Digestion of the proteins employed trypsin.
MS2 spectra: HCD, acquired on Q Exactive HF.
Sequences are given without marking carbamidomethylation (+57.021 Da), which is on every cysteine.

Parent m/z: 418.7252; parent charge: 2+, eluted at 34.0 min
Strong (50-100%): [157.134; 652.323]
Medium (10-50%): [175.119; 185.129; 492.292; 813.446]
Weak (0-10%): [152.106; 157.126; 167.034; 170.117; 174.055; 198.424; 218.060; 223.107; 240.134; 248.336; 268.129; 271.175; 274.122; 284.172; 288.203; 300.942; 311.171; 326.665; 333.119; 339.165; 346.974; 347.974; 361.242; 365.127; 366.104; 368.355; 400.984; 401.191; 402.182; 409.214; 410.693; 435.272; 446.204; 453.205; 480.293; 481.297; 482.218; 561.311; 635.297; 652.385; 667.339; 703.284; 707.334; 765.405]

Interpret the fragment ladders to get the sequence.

The precursor's neutral mass is 835.436 Da, given m/z 418.7252 and charge 2+.

Start at 19.018 (water plus a proton) and follow the y series from the C-terminus:
y1 175.119: +156.101 = R
y2 288.203: +113.084 = L/I
y3 435.272: +147.069 = F
y4 492.292: +57.020 = G
y5 652.323: +160.031 = C(+57.02)
y6 765.405: +113.082 = L/I
Subtract the last y ion from the whole peptide (MH+): 71.04 = A

b fragments, read from the N-terminus, starting with one proton (1.007):
b2 185.129: +184.122 = a gap that may be A + L/I (this step gives no order)
b4 402.182: +217.053 = a gap that may be C(+57.02) + G (this step gives no order)
From the last b ion up to MH+ less water: 416.25 = a gap of unknown composition

The matching peptide is ALCGFIR; 835.437 Da is its calculated mass. Caveat: nothing in these steps tells L from I.

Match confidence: 0.99
Interpreted peaks: 175.12 y_1 | 288.20 y_2 | 435.27 y_3 | 492.29 y_4 | 652.32 y_5 | 326.67 y_5++ | 765.41 y_6 | 185.13 b_2 | 402.18 b_4 | 271.18 y_2-NH3 | 635.30 y_5-NH3 | 157.13 a_2 | 218.06 internal CG | 274.12 internal LC | 365.13 internal CGF